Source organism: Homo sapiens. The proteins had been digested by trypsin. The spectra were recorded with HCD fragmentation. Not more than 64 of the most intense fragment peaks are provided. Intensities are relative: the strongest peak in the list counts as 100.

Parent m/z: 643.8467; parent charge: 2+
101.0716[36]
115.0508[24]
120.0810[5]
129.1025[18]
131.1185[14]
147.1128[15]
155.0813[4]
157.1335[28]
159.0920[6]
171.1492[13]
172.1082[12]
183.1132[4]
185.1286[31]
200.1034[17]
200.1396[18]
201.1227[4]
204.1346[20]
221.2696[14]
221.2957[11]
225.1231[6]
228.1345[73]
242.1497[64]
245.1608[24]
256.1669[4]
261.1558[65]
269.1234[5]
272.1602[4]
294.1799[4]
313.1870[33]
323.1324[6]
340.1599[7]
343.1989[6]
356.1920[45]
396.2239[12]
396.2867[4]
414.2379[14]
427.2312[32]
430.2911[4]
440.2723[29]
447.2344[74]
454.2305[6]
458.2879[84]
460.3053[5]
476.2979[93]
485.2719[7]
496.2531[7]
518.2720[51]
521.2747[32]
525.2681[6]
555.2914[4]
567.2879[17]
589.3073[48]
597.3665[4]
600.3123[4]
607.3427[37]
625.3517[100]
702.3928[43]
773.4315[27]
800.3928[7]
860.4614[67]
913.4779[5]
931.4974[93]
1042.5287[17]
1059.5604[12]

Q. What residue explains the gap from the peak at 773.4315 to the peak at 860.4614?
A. The match is serine (S): gap 87.0299, residue mass 87.0320.

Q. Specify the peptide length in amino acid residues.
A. Number of residues: 13.

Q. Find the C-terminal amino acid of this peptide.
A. Residue: lysine (K).

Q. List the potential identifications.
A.
1) (+43.01)-ALQASALAAWGGK, confident

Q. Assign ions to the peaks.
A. 147.1128 -> y1; 204.1346 -> y2; 261.1558 -> y3; 447.2344 -> y4; 518.2720 -> y5; 589.3073 -> y6; 702.3928 -> y7; 773.4315 -> y8; 860.4614 -> y9; 931.4974 -> y10; 1059.5604 -> y11; 115.0508 -> b1; 228.1345 -> b2; 356.1920 -> b3; 427.2312 -> b4; 129.1025 -> y1-H2O; 1042.5287 -> y11-NH3; 521.2747 -> y11-H2O^2; 496.2531 -> b5-H2O; 567.2879 -> b6-H2O; 200.1396 -> a2; 157.1335 -> internal-AL-CO; 172.1082 -> internal-QA-CO; 185.1286 -> internal-AL; 200.1034 -> internal-QA; 242.1497 -> internal-LQ; 256.1669 -> internal-ALA; 272.1602 -> internal-SAL; 313.1870 -> internal-LQA; 343.1989 -> internal-ASAL; 101.0716 -> immonium Q; 159.0920 -> immonium W

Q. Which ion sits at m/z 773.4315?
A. The signal at m/z 773.4315 is annotated y8: the last 8 residues (ALAAWGGK), charge 1+.

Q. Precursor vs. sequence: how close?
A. m/z (calc) = 643.8462; error = +0.7 ppm.

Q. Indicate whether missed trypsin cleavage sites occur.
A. Zero.

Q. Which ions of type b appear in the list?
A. b1, b2, b3 and b4.